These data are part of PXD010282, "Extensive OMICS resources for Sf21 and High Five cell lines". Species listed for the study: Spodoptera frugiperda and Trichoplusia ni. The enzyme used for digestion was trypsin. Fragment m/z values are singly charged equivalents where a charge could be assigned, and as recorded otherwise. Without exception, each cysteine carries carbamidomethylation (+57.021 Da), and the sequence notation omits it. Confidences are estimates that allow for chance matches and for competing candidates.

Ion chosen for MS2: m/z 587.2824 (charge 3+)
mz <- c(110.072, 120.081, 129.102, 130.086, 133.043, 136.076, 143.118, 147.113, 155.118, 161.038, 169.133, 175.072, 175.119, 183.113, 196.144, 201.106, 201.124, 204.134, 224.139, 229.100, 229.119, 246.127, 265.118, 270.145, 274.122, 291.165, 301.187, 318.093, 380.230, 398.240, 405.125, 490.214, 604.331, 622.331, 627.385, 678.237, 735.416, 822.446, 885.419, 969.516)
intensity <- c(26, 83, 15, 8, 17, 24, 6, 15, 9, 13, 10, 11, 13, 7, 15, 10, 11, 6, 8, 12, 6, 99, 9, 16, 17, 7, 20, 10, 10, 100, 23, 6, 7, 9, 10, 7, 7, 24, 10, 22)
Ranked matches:
#1 CISSDDIFSLSHPPGK [0.99]
Elemental formula: C76H118N20O26S
Theoretical neutral mass: 1758.8247 Da
Cleavages seen: 10 of 15
Precursor neutral mass: 1758.825 Da
Peptide ends: one end was not made by the enzyme
Order taken from the database: C1-I2, S3-D6, S11-H12
What each peak is: 147.113 y_1, 204.134 y_2, 301.187 y_3, 398.240 y_4, 622.331 y_6, 735.416 y_7, 822.446 y_8, 969.516 y_9, 274.122 b_2, 678.237 b_6, 129.102 y_1-H2O, 130.086 y_1-NH3, 380.230 y_4-H2O, 133.043 a_1, 246.127 a_2, 175.072 internal SS, 183.113 internal IS-H2O, 201.124 internal IS, 229.119 internal DI, 318.093 internal SDD, 405.125 internal SSDD, 110.072 immonium H, 120.081 immonium F